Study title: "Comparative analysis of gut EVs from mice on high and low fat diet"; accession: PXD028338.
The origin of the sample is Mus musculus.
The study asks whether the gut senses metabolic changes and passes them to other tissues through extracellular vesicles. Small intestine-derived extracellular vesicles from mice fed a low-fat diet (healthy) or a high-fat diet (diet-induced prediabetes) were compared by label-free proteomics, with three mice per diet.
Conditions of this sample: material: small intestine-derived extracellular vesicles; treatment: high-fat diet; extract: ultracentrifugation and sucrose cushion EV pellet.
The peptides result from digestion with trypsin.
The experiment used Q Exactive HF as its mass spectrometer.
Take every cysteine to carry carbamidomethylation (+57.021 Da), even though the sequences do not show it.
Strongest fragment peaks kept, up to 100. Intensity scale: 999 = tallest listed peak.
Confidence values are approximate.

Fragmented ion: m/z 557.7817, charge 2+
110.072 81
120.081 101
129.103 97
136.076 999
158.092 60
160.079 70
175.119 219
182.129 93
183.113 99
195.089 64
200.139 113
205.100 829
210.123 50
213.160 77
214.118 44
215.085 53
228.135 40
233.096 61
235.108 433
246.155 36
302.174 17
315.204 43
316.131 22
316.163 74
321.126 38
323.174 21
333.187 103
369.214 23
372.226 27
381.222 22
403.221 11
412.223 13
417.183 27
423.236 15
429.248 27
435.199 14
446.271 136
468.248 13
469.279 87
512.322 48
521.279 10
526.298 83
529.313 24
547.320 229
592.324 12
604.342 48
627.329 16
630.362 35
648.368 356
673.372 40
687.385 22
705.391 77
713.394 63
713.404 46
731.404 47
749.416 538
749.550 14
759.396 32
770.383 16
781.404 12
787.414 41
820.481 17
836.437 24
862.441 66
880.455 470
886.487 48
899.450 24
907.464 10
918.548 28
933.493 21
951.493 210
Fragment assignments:
175.119 → y1 +R
246.155 → y2 +A
333.187 → y3 +S
446.271 → y4 +L
547.320 → y5 +T
648.368 → y6 +T
749.416 → y7 +T
880.455 → y8 +M
951.493 → y9 +A
235.108 → b2 +YA
158.092 → y1-NH3
316.163 → y3-NH3
429.248 → y4-NH3
529.313 → y5-H2O
630.362 → y6-H2O
731.404 → y7-H2O
862.441 → y8-H2O
205.100 → internal-MT-CO
215.085 → internal-MT-H2O
233.096 → internal-MT
403.221 → internal-TTLS
136.076 → imm Y
Peptide: YAMTTTLSAR, near certain
Mods: none
Mass error: +0.0 ppm
Explained intensity: 71%
Measured neutral mass: 1113.549 Da